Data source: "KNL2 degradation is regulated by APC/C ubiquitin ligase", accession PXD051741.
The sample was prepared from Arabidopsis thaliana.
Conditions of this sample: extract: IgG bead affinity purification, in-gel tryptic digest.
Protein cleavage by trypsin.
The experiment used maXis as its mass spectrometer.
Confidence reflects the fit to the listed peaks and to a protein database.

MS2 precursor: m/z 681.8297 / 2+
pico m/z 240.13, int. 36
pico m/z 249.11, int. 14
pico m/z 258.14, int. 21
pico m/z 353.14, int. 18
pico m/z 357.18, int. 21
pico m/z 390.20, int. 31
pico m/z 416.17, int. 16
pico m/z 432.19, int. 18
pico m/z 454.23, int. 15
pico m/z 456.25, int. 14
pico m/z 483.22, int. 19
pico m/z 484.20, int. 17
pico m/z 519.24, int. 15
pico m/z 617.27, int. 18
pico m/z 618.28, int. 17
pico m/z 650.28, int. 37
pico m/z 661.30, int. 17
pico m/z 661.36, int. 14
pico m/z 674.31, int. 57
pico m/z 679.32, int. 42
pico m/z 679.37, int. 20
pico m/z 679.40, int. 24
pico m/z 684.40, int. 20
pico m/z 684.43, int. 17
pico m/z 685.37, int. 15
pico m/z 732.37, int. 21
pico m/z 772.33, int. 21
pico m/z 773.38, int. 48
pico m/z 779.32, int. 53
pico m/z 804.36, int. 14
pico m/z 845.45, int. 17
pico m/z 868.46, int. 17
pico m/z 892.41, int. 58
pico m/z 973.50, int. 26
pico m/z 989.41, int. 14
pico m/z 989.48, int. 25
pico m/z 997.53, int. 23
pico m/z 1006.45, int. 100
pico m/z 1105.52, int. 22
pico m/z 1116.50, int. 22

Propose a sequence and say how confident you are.
- GSIVNLEMENEK (prob. 0.99)

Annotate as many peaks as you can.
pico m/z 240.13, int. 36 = b3-H2O
pico m/z 249.11, int. 14 = ?
pico m/z 258.14, int. 21 = b3
pico m/z 353.14, int. 18 = ?
pico m/z 357.18, int. 21 = internal NLE
pico m/z 390.20, int. 31 = y3
pico m/z 416.17, int. 16 = ?
pico m/z 432.19, int. 18 = ?
pico m/z 454.23, int. 15 = b5-NH3
pico m/z 456.25, int. 14 = ?
pico m/z 483.22, int. 19 = ?
pico m/z 484.20, int. 17 = ?
pico m/z 519.24, int. 15 = y4
pico m/z 617.27, int. 18 = ?
pico m/z 618.28, int. 17 = ?
pico m/z 650.28, int. 37 = y5
pico m/z 661.30, int. 17 = ?
pico m/z 661.36, int. 14 = ?
pico m/z 674.31, int. 57 = ?
pico m/z 679.32, int. 42 = ?
pico m/z 679.37, int. 20 = ?
pico m/z 679.40, int. 24 = ?
pico m/z 684.40, int. 20 = ?
pico m/z 684.43, int. 17 = ?
pico m/z 685.37, int. 15 = ?
pico m/z 732.37, int. 21 = ?
pico m/z 772.33, int. 21 = ?
pico m/z 773.38, int. 48 = ?
pico m/z 779.32, int. 53 = y6
pico m/z 804.36, int. 14 = ?
pico m/z 845.45, int. 17 = ?
pico m/z 868.46, int. 17 = ?
pico m/z 892.41, int. 58 = y7
pico m/z 973.50, int. 26 = ?
pico m/z 989.41, int. 14 = y8-NH3
pico m/z 989.48, int. 25 = ?
pico m/z 997.53, int. 23 = ?
pico m/z 1006.45, int. 100 = y8
pico m/z 1105.52, int. 22 = y9
pico m/z 1116.50, int. 22 = ?